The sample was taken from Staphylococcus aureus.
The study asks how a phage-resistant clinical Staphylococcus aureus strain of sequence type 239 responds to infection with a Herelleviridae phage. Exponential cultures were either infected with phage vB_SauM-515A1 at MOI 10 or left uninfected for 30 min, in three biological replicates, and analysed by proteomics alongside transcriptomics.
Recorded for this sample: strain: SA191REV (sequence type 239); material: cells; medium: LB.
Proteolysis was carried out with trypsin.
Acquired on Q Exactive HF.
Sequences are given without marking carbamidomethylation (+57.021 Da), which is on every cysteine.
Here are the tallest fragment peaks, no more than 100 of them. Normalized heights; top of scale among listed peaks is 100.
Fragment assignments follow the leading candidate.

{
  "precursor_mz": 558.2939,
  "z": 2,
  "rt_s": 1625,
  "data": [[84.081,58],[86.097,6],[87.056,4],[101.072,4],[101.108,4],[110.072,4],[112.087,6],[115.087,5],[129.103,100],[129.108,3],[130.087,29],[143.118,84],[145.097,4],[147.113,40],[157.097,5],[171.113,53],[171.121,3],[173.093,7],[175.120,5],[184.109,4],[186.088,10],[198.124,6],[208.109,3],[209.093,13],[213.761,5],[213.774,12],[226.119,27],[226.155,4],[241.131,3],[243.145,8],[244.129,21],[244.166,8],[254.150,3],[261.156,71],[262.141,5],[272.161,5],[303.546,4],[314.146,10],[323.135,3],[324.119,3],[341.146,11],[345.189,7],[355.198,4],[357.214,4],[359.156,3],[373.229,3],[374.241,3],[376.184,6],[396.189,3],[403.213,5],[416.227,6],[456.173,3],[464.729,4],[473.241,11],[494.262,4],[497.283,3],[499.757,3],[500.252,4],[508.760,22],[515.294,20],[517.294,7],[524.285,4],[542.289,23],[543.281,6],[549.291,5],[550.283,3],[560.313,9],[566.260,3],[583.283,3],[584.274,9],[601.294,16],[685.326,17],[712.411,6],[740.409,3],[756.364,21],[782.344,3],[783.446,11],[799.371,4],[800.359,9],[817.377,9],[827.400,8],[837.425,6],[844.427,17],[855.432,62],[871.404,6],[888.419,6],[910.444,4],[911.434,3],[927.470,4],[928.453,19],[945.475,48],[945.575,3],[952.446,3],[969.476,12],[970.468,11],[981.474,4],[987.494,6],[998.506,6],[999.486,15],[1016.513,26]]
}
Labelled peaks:
mz,ion
147.11,y1
261.16,y2
376.18,y3
601.29,y5
844.43,y7
945.48,y8
473.24,y8²⁺
1016.51,y9
508.76,y9²⁺
171.11,b2
272.16,b3
515.29,b5
740.41,b7
855.43,b8
969.48,b9
129.10,y1-H2O
130.09,y1-NH3
243.15,y2-H2O
244.13,y2-NH3
359.16,y3-NH3
583.28,y5-H2O
584.27,y5-NH3
827.40,y7-NH3
927.47,y8-H2O
928.45,y8-NH3
464.73,y8-NH3²⁺
998.51,y9-H2O
999.49,y9-NH3
499.76,y9-H2O²⁺
500.25,y9-NH3²⁺
254.15,b3-H2O
497.28,b5-H2O
837.43,b8-H2O
952.45,b9-NH3
143.12,a2
244.17,a3
712.41,a7
549.29,prec-H2O²⁺
145.10,int AT-CO
173.09,int AT
198.12,int PQ-CO
226.12,int PQ
341.15,int PQD
345.19,int TSR
416.23,int ATSR
84.08,imm(K-NH3)
87.06,imm(N)
101.07,imm(Q)
101.11,imm(K)
112.09,imm(R-NH3)
Best match: VATSRPQDNK, probability 0.99
Chemical formula: C45H78N16O17
Calculated mass: 1114.5731 Da
Cleavages seen: 7 of 9
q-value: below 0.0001
Protein match: Cell cycle protein GpsB (gpsB, Q99U42)
Taxon: Staphylococcus aureus
Precursor neutral mass: 1114.573 Da
Residues whose order the peaks leave open: S4-R5, P6-Q7